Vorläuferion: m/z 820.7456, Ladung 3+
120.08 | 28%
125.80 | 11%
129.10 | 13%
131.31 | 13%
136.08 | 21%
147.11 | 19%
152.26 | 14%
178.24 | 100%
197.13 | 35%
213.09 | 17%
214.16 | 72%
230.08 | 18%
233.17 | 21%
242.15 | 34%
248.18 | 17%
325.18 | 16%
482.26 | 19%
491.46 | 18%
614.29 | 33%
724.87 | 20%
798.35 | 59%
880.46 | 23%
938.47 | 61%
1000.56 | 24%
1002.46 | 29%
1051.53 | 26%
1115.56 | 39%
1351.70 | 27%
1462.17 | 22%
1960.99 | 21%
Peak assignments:
120.08	imm F
129.10	y1-H2O
147.11	y1
214.16	a2
242.15	b2
614.29	y5
880.46	b8-H2O
938.47	y16++
1115.56	y9
1351.70	y12-CH4SO
Peptide call: QIQTNAELFNSVLM[Oxidation]QLSNEHK 0.90
Modifications: oxidation on M14; Formula: C105H170N30O36S; Bonds covered: 5 of 20; Residues whose order the peaks leave open: Q1-I2, Q3-N5, A6-V12, L13-L16, S17-H20

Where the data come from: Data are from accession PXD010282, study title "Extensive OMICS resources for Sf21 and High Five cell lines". The study covers Spodoptera frugiperda and Trichoplusia ni. Recorded for this sample: strain: High Five; material: cells; extract: tryptic peptides, high pH reversed-phase prefractionated; method: MaxQuant Andromeda peak list, HCD FTMS. Proteins were proteolysed with trypsin. Note that fragments of known charge are reported as if singly charged.